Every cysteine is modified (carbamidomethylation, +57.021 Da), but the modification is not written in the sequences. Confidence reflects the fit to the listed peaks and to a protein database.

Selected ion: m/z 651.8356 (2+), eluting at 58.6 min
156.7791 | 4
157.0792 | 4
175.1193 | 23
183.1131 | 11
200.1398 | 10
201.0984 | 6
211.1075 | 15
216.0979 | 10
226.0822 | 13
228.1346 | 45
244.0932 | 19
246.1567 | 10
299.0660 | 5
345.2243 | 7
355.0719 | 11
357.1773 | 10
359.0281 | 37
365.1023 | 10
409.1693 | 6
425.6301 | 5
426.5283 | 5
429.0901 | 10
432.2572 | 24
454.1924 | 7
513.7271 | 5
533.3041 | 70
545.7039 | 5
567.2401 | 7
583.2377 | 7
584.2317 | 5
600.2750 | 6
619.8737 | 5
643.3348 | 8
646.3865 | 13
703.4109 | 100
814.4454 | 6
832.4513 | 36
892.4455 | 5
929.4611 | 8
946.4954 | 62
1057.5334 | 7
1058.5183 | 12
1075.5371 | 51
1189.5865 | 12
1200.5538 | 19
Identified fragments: 175.1193 = y1 +R, 246.1567 = y2 +A, 345.2243 = y3 +V, 432.2572 = y4 +S, 533.3041 = y5 +T, 646.3865 = y6 +I, 703.4109 = y7 +G, 832.4513 = y8 +E, 946.4954 = y9 +N, 1075.5371 = y10 +E, 1189.5865 = y11 +N, 228.1346 = b2 +LN, 357.1773 = b3 +E, 814.4454 = y8-H2O, 929.4611 = y9-NH3, 1058.5183 = y10-NH3, 211.1075 = b2-NH3, 454.1924 = b4-NH3, 583.2377 = b5-NH3, 200.1398 = a2, 216.0979 = NE-CO internal, 226.0822 = NE-H2O internal, 244.0932 = NE internal
Proposed sequence: LNENEGITSVAR [0.99]
Modified residues: none | Formula: C53H91N17O21 | Mass error: -0.7 ppm | Explained intensity: 75% | Cleavages seen: 11 of 11 | Protein: NurA domain-containing protein (aq_977, O67105) | Order taken from the database: none

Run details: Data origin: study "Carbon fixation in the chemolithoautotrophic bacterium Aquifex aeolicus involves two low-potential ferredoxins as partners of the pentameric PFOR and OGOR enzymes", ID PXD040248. Material from Aquifex aeolicus was analysed. Sample details: strain: VF5; material: cells; medium: SME mineral medium with H2/CO2 and thiosulfate; time: late exponential phase; extract: soluble fraction. Proteins were subjected to digestion with trypsin. Instrument = Q Exactive; fragmentation = HCD.